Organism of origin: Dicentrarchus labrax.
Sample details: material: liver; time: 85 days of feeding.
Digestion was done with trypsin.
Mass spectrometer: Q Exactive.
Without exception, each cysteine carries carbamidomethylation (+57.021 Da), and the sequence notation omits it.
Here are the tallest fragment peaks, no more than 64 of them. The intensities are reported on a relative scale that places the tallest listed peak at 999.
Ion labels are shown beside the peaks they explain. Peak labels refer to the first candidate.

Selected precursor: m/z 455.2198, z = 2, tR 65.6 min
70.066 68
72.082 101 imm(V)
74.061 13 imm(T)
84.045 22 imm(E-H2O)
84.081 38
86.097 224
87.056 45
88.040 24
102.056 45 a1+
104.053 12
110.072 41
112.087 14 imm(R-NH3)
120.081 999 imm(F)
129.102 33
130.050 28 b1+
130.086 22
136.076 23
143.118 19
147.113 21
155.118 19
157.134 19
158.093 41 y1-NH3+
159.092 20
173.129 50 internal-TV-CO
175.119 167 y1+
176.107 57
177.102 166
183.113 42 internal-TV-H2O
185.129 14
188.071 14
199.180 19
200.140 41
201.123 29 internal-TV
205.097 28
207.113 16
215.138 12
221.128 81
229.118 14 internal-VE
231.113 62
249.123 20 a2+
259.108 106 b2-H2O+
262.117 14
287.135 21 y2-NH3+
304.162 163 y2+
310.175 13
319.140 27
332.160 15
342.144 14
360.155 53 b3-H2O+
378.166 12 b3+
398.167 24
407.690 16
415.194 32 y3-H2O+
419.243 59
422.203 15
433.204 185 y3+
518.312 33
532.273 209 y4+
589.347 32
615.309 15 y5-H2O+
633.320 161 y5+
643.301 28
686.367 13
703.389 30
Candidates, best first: {"(ac)-SFTVEER": 0.99}
Modifications: acetylation on the N-terminus
Calculated mass: 908.4240 Da
Precursor error: +1.2 ppm
Share of listed intensity explained: 63%
Bond coverage: 6 of 6
Measured neutral mass: 908.425 Da
Further peaks fit a co-eluting peptide: GFNAVMLR/2 at m/z 454.24, with b2+ 205.097, b3+ 319.140, y3+ 419.243, y4+ 518.312, y5+ 589.347, y6+ 703.389